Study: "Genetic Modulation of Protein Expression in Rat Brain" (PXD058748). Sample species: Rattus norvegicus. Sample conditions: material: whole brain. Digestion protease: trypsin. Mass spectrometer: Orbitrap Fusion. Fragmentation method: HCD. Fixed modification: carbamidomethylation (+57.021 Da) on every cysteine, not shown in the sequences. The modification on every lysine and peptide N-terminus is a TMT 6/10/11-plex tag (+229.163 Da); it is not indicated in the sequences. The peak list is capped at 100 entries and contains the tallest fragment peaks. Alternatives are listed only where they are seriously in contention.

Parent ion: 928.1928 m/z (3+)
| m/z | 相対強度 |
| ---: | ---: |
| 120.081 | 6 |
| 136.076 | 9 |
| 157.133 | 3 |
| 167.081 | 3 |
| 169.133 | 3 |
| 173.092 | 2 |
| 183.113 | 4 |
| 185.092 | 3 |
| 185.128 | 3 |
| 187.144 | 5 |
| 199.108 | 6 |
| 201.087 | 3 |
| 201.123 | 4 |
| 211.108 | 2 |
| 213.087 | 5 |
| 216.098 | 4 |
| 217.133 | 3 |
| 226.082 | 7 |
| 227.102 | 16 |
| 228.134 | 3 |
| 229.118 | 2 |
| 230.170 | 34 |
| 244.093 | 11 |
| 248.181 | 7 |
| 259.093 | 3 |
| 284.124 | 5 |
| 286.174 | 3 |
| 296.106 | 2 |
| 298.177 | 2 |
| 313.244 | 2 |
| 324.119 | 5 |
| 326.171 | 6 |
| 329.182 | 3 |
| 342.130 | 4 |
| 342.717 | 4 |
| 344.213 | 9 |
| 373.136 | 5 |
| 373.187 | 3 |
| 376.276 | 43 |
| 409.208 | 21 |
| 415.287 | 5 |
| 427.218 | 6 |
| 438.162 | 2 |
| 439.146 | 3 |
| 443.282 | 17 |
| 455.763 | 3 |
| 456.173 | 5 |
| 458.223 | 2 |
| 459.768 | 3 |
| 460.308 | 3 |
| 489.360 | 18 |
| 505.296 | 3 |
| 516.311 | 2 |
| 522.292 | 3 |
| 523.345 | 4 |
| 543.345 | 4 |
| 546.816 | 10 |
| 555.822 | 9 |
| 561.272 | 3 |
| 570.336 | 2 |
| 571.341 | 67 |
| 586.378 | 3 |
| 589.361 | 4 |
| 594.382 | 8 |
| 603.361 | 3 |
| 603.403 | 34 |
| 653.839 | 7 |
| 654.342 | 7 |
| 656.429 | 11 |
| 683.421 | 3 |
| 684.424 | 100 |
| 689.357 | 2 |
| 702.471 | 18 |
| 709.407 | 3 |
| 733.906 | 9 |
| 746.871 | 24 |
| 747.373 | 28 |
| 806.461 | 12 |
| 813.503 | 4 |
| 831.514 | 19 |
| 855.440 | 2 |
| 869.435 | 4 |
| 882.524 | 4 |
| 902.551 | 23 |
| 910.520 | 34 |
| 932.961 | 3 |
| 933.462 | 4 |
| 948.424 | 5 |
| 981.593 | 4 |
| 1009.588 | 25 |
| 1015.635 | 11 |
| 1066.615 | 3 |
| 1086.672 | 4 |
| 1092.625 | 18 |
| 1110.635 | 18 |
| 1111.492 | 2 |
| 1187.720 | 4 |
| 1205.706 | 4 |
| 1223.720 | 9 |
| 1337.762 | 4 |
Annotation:
ion	m/z
b(4)+	684.424
b(3)+	571.341
y(1)+	376.276
b(6)+	910.520
whole tag	230.170
y(3)+	603.403
b(7)+	1009.588
y(6)+	902.551
y(5)+	831.514
b(8)-H2O+	1092.625
y(2)+	489.360
y(4)+	702.471
b(8)+	1110.635
b(2)+	443.282
internal-PE	227.102
y(7)+	1015.635
a(4)+	656.429
internal-NE	244.093
b(9)+	1223.720
b(1)+	344.213
internal-NE-H2O	226.082
internal-PEVTIN	654.342
internal-PE-CO	199.108
internal-PEV	326.171
internal-PEVT	427.218
a(2)+	415.287
internal-NEE	373.136
a(3)+	543.345
y(8)+	1086.672
internal-VT-H2O	183.113
b(9)-H2O+	1205.706
internal-NE-CO	216.098
a(7)+	981.593
a(6)+	882.524
y(5)-H2O+	813.503
y(9)+	1187.720
b(10)+	1337.762
internal-VT	201.123
internal-AE	201.087
internal-VQ	228.134
internal-TAL	286.174
internal-AL-CO	157.133
internal-TIN	329.182
internal-AL	185.128
internal-EE	259.093
y(3)-NH3+	586.378
internal-TA	173.092
internal-EV	229.118
internal-TINE	458.223
internal-EV-H2O	211.108
Leading candidate: NVQLPEVTINEETALAEVNLK (0.99)
Modifications: only the fixed ones | Chemical formula: C117[13C]8H210N28[15N]2O40 | Calculated mass: 2781.5530 Da | Precursor mass error: +1.3 ppm | Intensity explained: 71% | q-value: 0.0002 | Precursor neutral mass: 2781.557 Da | Stretches of unproven order: P5-E6